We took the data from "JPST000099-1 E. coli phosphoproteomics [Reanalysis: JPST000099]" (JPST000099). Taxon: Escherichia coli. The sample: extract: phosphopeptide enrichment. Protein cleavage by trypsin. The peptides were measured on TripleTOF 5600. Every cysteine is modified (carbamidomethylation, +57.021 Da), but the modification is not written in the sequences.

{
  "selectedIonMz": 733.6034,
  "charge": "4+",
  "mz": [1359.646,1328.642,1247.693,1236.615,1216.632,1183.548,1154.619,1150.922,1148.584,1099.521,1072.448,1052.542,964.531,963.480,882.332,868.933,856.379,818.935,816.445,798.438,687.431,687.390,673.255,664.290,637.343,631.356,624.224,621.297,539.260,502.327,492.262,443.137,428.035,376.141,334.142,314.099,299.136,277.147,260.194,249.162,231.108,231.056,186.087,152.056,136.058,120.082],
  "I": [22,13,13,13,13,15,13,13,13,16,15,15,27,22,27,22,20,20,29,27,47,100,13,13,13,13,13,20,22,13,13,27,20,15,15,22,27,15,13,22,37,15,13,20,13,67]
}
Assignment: DDTEYYLLTSEHVSVSEFEGQEILK
How sure: 60%
Measured neutral mass: 2930.384 Da
Explained peaks: 120.082 = immonium F; 260.194 = y2; 314.099 = b3-H2O; 334.142 = int(FEG); 443.137 = b4-H2O; 502.327 = y4; 624.224 = b5; 798.438 = y7-H2O; 816.445 = y7